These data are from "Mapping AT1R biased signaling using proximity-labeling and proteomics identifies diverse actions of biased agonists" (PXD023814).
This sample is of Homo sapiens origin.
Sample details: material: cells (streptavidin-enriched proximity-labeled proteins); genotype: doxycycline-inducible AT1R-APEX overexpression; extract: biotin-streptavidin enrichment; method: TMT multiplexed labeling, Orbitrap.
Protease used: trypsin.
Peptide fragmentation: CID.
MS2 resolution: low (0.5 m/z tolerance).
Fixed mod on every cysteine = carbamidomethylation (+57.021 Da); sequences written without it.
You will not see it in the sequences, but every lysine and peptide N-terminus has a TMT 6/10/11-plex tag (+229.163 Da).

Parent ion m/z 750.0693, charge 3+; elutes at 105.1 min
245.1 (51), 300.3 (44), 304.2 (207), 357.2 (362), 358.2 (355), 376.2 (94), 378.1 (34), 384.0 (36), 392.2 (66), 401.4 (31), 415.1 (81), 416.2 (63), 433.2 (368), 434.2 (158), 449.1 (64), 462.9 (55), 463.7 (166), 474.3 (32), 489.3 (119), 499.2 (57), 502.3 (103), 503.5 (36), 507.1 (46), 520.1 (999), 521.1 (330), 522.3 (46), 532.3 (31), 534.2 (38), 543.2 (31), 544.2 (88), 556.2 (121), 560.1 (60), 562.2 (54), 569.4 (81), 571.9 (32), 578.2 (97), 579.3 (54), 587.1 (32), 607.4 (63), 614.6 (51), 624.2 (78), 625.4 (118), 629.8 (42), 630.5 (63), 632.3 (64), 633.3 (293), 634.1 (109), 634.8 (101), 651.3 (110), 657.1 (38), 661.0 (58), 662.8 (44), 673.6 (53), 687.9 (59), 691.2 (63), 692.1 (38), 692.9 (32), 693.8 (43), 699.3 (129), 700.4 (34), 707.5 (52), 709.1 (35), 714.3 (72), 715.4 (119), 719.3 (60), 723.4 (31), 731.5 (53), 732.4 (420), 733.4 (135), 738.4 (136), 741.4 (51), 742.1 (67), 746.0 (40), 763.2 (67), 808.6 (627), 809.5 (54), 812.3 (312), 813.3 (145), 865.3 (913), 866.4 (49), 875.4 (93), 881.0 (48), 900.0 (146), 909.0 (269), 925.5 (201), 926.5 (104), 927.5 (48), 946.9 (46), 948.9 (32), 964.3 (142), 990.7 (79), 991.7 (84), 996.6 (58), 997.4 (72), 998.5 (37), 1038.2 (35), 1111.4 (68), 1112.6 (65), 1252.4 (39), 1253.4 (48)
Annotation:
304.2  y2 +ER
433.2  y3 +E
520.1  y4 +S
633.3  y5 +I
875.4  y7 +EI
569.4  y9^2 +FD
699.3  b4
812.3  b5 +I
925.5  b6 +I
996.6  b7 +A
556.2  b8^2 +D
629.8  b9^2 +F
808.6  b12^2 +DEI
865.3  b13^2 +I
909.0  b14^2 +S
415.1  y3-H2O
521.1  y4 M+1
634.1  y5 M+1
700.4  b4 M+1
813.3  b5 M+1
926.5  b6 M+1
Peptide matches:
1) LLNEIIADFDEIISEER | 99%
Chemical formula: C97[13C]4H163N22[15N]O34
Theoretical neutral mass: 2247.1837 Da
Cleavages seen: 11 of 16
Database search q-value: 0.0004
Protein: Adenylate cyclase type 6 (ADCY6, O43306)
Protein's organism: Homo sapiens
Order not shown by the fragments: L1-E4, E11-I12, E16-R17